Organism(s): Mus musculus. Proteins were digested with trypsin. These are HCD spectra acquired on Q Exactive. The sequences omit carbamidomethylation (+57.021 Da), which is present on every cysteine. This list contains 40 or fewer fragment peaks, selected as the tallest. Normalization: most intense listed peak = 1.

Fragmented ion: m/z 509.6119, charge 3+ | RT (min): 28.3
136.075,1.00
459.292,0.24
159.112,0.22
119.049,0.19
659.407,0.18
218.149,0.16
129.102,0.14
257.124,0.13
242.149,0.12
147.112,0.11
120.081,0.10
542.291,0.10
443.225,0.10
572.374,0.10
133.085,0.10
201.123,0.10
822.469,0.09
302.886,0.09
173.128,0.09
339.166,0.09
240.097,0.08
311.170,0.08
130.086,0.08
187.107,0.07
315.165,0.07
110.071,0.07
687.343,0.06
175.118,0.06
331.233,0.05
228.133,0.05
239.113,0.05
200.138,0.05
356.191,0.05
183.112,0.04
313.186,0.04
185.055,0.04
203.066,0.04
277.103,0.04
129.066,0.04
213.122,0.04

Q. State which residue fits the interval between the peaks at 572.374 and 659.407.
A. A difference of 87.033 is observed; it matches serine (S), residue mass 87.032.

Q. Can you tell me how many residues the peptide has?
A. Residues: 14.

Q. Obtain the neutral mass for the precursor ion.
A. 1525.814 Da, the result of (m/z minus 1.00728) times 3.

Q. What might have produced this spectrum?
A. SVQQVYYSIGALAK (confidence 99%)

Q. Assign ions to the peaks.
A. int(GA) at 129.07, y1-H2O at 129.10, y1-NH3 at 130.09, imm. Y at 136.08, y1 at 147.11, a2 at 159.11, b2 at 187.11, y2-H2O at 200.14, y2-NH3 at 201.12, y2 at 218.15, int(VQ) at 228.13, int(IGA) at 242.15, int(QQ) at 257.12, int(GALA) at 313.19, b3 at 315.17, y3 at 331.23, int(VQQ) at 356.19, b4 at 443.23, y5 at 459.29, b5 at 542.29, y6 at 572.37, y7 at 659.41, b6-H2O at 687.34, y8 at 822.47

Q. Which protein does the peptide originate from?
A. Myosin-6 (Myh6, Q02566), residues 417 to 430.

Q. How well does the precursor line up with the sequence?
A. Theory gives m/z 509.6120; the error is then -0.1 ppm.